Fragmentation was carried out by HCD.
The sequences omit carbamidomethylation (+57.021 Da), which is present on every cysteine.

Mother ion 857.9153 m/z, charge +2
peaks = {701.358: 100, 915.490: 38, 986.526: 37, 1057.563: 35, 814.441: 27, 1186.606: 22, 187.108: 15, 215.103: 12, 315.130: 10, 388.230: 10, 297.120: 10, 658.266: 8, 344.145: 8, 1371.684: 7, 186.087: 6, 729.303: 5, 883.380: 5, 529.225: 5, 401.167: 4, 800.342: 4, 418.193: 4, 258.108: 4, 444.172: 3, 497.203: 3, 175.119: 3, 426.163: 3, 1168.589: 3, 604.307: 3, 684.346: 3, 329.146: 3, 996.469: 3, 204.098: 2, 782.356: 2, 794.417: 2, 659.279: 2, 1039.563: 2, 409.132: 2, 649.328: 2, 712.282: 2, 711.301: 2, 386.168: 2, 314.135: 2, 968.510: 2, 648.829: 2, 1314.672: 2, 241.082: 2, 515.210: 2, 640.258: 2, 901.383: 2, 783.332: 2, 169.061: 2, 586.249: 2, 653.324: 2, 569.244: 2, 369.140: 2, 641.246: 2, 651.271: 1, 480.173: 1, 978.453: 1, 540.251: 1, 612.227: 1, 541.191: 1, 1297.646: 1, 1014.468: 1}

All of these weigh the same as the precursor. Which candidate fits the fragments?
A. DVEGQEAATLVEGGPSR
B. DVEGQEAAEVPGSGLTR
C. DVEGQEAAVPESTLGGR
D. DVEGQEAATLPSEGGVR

D = DVEGQEAATLPSEGGVR. Matched b and y ions by option: 18 for A, 14 for B, 15 for C and 20 for D.

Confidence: 99%
Explained peaks: y1 at 175.119, int. GQ at 186.087, a2 at 187.108, b2 at 215.103, int. QE at 258.108, int. EGQ-H2O at 297.120, int. PSE at 314.135, int. EGQ at 315.130, int. QEA at 329.146, b3 at 344.145, int. GQEA at 386.168, y4 at 388.230, b4 at 401.167, int. EGQE at 444.172, b5 at 529.225, y6 at 604.307, b6-H2O at 640.258, b6-NH3 at 641.246, y13-H2O^2 at 648.829, y13-NH3^2 at 649.328, b6 at 658.266, y7 at 701.358, b7-H2O at 711.301, b7-NH3 at 712.282, b7 at 729.303, b8 at 800.342, y8 at 814.441, b9-H2O at 883.380, b9 at 901.383, y9 at 915.490, y10-H2O at 968.510, y10 at 986.526, b10-H2O at 996.469, b10 at 1014.468, y11 at 1057.563, y12-H2O at 1168.589, y12 at 1186.606, y13-NH3 at 1297.646, y13 at 1314.672, y14 at 1371.684